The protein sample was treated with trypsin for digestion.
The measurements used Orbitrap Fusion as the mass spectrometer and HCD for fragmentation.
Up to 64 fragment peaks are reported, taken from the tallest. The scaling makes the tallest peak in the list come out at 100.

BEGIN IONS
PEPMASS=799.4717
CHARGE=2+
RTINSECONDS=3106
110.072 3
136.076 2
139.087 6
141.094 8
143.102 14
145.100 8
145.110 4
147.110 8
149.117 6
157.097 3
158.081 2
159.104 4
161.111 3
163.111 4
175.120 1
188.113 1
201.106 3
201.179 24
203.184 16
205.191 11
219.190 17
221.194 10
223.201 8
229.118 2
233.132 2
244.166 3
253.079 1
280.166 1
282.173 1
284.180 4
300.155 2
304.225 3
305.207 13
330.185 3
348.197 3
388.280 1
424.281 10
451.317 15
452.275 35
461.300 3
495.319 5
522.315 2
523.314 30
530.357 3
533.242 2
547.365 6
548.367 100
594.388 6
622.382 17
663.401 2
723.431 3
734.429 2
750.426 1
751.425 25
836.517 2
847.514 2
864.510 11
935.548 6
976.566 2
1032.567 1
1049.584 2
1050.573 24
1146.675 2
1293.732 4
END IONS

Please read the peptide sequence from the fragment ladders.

With m/z 799.4717 and charge 2+, the precursor has a neutral mass of 1596.929 Da.

y series, C-terminal residue first, counted from water plus a proton (19.018):
y1 451.317: +432.299 = K(+304.21)
y2 548.367: +97.050 = P
y3 663.401: +115.034 = D
y4 734.429: +71.028 = A
y5 847.514: +113.085 = L/I
y6 976.566: +129.052 = E
y8 1146.675: +170.109 = a gap consistent with A + V, or G + L/I
End of the y ladder to MH+: 451.26 = F with the terminal +304.21

The b ions, taken from the N-terminus, build up from a proton (1.007):
b1 452.275: +451.268 = F with the terminal +304.21
b2 523.314: +71.039 = A
b3 622.382: +99.068 = V
b4 751.425: +129.043 = E
b5 864.510: +113.085 = L/I
b6 935.548: +71.038 = A
b7 1050.573: +115.025 = D
Delta mass, final b ion to full peptide (MH+ minus water): 529.35 = a gap consistent with K(+304.21) + P

The matched sequence, [iTRAQ8plex]-FAVELADPK[iTRAQ8plex], has a theoretical mass of 1596.934 Da. Caveat: nothing in these steps tells L from I.

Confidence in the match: 99%
Interpreted peaks: 229.118 (internal VE), 300.155 (internal AVE), 424.281 (a1), 451.317 (y1), 452.275 (b1), 495.319 (a2), 523.314 (b2), 530.357 (y2-H2O), 548.367 (y2), 594.388 (a3), 622.382 (b3), 663.401 (y3), 723.431 (a4), 734.429 (y4), 751.425 (b4), 836.517 (a5), 847.514 (y5), 864.510 (b5), 935.548 (b6), 976.566 (y6), 1032.567 (b7-H2O), 1050.573 (b7), 1146.675 (y8)